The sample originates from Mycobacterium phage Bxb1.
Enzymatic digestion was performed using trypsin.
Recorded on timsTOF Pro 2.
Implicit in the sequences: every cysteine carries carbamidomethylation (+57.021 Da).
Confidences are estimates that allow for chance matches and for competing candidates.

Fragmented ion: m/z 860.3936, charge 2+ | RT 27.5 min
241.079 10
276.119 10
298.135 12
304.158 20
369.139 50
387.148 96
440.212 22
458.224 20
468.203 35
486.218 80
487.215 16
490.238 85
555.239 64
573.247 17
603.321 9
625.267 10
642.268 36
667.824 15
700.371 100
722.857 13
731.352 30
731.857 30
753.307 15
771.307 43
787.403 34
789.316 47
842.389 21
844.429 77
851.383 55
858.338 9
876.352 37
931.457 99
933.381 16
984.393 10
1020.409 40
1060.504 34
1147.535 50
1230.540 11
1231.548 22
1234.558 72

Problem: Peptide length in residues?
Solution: It contains 15 residues.

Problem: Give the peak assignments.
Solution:
700.371: y5
931.457: y8
387.148: b3
490.238: y3
486.218: b4
844.429: y7
1234.558: y11
555.239: b5-H2O
851.383: parent-H2O 2+
369.139: b3-H2O
1147.535: y10
789.316: b7
771.307: b7-H2O
1020.409: b10
876.352: b8
642.268: b6-H2O
468.203: b4-H2O
787.403: y6
1060.504: y9
731.857: y13 2+ iso1
731.352: y13 2+
458.224: a4
304.158: y2
573.247: b5
933.381: b9
1230.540: b12
241.079: b2-H2O
603.321: y4
858.338: b8-H2O

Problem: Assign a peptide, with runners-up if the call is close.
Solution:
1) EEQVSSESGSPIWER, near certain, 99%

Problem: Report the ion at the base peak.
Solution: m/z 700.371 is assigned as y5, that is, the last 5 residues (PIWER), charge 1+.

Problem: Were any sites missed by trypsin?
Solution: None present.

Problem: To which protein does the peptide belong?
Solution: Minor tail protein (23, Q9B098), residues 624 to 638.